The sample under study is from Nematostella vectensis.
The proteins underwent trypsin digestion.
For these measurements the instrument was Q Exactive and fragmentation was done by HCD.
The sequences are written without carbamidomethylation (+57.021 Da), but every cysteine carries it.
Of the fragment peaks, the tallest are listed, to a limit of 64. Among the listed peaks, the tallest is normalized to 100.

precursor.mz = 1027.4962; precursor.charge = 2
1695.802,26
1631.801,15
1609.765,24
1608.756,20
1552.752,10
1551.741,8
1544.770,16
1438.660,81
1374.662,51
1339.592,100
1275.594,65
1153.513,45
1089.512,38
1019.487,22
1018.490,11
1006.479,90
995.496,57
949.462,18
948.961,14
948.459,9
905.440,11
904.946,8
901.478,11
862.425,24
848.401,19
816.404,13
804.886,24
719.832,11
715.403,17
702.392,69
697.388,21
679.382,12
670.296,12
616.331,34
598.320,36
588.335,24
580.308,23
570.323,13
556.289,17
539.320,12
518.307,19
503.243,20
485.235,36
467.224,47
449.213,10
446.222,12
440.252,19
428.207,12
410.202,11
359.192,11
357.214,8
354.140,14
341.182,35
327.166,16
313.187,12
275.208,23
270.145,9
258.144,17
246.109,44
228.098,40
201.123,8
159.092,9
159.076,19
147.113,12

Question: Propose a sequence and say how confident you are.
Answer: SASLSGIVWM(ox)GSCPSGWKK
Assignment confidence: firm, 99%
Other candidates: -

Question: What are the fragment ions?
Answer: 1339.592 (y11); 1006.479 (y9); 1438.660 (y12); 702.392 (y6); 1275.594 (y11-CH4SO); 995.496 (p-CH4SO++); 1374.662 (y12-CH4SO); 1153.513 (y10); 246.109 (b3); 228.098 (b3-H2O); 1089.512 (y10-CH4SO); 598.320 (b7-H2O); 485.235 (b6-H2O); 341.182 (b4-H2O); 616.331 (b7); 1695.802 (y15); 804.886 (y14++); 588.335 (a7); 862.425 (y7); 1609.765 (y14 13C); 275.208 (y2); 697.388 (b8-H2O); 1608.756 (y14); 503.243 (b6); 848.401 (y15++); 518.307 (y4); 159.076 (b2); 949.462 (y8); 258.144 (LSG internal); 715.403 (b8); 556.289 (PSGWK internal); 1544.770 (y14-CH4SO); 1631.801 (y15-CH4SO); 948.961 (y17++ 13C); 816.404 (y15-CH4SO++); 147.113 (y1); 670.296 (y11++); 446.222 (b5); 719.832 (y12++); 1018.490 (p-H2O++); 359.192 (b4); 905.440 (y16++ 13C); 901.478 (b9); 1552.752 (y13 13C); 159.092 (immonium W); 948.459 (y17++); 1551.741 (y13); 201.123 (SL internal); 357.214 (SGIV internal); 904.946 (y16++)

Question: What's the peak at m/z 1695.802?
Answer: m/z 1695.802 is identified as y15, representing the last 15 residues (SGIVWMGSCPSGWKK), charge 1+.